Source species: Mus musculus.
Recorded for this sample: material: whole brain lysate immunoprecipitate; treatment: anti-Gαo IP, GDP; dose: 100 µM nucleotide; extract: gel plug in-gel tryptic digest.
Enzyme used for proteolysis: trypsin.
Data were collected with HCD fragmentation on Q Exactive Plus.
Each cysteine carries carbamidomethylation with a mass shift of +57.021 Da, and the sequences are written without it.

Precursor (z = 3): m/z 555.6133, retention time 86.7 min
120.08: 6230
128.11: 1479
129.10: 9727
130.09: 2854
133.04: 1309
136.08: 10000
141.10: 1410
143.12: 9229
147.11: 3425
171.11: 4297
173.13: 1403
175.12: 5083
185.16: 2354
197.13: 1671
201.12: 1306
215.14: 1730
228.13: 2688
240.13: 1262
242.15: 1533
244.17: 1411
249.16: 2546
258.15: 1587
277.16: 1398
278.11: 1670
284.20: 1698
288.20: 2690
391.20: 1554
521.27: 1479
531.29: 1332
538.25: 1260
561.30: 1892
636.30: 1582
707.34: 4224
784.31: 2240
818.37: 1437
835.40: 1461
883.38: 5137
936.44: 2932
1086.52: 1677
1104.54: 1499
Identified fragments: 147.11 [y1+ +K], 521.27 [y4+ +W(ox)TA], 636.30 [y5+ +D], 707.34 [y6+ +A], 835.40 [y7+ +Q], 936.44 [y8+ +T], 1104.54 [y10+ +PA], 171.11 [b2+ +AV], 284.20 [b3+ +I], 561.30 [b5+ +YN], 129.10 [y1-H2O+], 130.09 [y1-NH3+], 201.12 [y2-NH3+], 818.37 [y7-NH3+], 1086.52 [y10-H2O+], 143.12 [a2+], 249.16 [IY-CO internal], 277.16 [IY internal], 278.11 [YN internal], 391.20 [IYN internal], 136.08 [Imm-Y]
Match: AVIYNPATQADW(ox)TAK [70%]